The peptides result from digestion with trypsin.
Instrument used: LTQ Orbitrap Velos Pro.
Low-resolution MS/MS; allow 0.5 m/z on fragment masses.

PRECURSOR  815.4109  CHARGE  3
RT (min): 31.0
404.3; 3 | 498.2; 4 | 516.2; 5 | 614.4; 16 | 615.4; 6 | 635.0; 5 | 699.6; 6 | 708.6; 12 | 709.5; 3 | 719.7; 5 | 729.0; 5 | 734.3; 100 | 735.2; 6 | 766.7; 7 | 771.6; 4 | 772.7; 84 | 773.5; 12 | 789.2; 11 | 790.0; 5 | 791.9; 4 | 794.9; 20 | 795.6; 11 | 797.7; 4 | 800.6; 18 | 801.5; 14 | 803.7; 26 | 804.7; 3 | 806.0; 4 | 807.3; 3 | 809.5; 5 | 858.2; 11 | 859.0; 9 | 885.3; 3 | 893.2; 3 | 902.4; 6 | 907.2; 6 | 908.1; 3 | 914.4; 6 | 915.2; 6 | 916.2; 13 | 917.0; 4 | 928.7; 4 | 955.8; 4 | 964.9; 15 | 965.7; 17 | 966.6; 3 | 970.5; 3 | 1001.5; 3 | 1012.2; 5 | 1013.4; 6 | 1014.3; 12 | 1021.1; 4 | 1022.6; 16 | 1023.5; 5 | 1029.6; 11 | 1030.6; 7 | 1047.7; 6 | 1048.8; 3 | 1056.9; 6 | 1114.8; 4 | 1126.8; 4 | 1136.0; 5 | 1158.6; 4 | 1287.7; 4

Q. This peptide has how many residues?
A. 21 amino acid residues.

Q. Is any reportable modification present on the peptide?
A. None.

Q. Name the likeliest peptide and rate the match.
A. {"EDRDTITAVREETQWPLAGTR": 0.99}

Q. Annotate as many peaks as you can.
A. 404.3 = y4, 614.4 = y6, 800.6 = y7, 928.7 = y8, 1029.6 = y9, 1158.6 = y10, 1287.7 = y11, 858.2 = y15^2, 1022.6 = y18^2, 734.3 = y19^3, 516.2 = b4, 902.4 = b8, 1001.5 = b9, 708.6 = b12^2, 916.2 = b15^2, 1021.1 = b17^2, 498.2 = b4-18, 964.9 = y17^2 or b16^2, 615.4 = y6 M+1, 1030.6 = y9 M+1

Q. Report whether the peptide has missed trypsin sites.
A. 2 missed, following R3 and R10.